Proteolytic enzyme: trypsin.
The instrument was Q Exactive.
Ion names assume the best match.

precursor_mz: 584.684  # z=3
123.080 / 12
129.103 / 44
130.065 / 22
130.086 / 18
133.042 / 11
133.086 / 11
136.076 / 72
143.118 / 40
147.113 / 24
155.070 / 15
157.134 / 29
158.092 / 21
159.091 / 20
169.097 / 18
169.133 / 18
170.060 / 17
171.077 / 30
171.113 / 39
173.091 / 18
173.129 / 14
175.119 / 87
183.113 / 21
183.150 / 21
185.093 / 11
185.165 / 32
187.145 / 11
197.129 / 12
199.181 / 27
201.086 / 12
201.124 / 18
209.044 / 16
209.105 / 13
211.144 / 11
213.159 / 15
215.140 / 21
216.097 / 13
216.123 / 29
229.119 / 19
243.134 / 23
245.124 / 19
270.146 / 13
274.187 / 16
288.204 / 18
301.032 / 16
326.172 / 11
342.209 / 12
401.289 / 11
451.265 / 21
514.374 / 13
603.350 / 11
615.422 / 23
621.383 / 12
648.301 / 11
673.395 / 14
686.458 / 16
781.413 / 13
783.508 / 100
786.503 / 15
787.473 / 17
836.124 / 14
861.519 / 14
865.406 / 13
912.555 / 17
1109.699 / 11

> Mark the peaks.
158.09: y1-NH3 | 175.12: y1 | 199.18: a2 | 216.10: internal GTG | 270.15: internal PAT | 288.20: y2 | 401.29: y3 | 514.37: y4 | 615.42: y5 | 686.46: y6 | 783.51: y7 | 912.56: y8

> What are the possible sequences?
LIDGTGAVLEPATLLIR, very high, 98%

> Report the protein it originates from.
Putative Imidazolonepropionase (NITMOv2_1037, A0A0K2G946), residues 10 to 26.

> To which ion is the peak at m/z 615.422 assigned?
The peak at m/z 615.422 is y5: the last 5 residues (TLLIR), charge 1+.

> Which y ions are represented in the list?
y1, y2, y3, y4, y5, y6, y7 and y8.

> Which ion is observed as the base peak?
What appears at m/z 783.508 is y7, namely the last 7 residues (PATLLIR), charge 1+.